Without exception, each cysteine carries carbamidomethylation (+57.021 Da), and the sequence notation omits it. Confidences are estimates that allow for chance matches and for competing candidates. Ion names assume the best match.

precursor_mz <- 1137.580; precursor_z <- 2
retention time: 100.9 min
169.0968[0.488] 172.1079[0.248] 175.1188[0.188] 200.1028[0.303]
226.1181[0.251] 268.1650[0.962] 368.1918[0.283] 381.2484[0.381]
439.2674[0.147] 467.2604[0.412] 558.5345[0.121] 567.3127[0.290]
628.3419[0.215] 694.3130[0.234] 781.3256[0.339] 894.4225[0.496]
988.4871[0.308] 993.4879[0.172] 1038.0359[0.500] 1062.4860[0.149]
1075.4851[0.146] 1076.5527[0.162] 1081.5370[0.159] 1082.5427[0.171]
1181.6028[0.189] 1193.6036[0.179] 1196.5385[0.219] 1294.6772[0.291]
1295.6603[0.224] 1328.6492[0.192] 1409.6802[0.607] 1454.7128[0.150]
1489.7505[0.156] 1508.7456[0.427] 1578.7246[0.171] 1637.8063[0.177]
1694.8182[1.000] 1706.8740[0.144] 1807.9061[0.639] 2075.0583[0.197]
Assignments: y6 = 694.3130; y7 = 781.3256; y8 = 894.4225; y9 = 993.4879; y11 = 1193.6036; y12 = 1294.6772; y13 = 1409.6802; y14 = 1508.7456; y15 = 1637.8063; y16 = 1694.8182; y17 = 1807.9061; y20 = 2075.0583; y20²⁺ = 1038.0359; b3 = 200.1028; b5 = 368.1918; b6 = 467.2604; b12 = 1081.5370; a3 = 172.1079; a6 = 439.2674; int AP = 169.0968; int PAV = 268.1650; int PAVL = 381.2484; int PAVLGE = 567.3127; b12+i = 1082.5427
Rank 1: GAAPAVLGEVDTSLVLSSMEEAK (confidence 0.99)
PTMs: none
Elemental formula: C97H164N24O36S
Calculated mass: 2273.1461 Da
Share of listed intensity explained: 75%
Bonds covered: 13 of 22
Protein match: Myeloperoxidase (MPO, P05164)
Position in protein: 48-70

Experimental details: The sample originates from Homo sapiens. The sample: strain: NB4; material: cells; medium: RPMI-1640; method: label-free nanoLC-MS/MS, Q Exactive, Top10 HCD. Fragmentation used: HCD.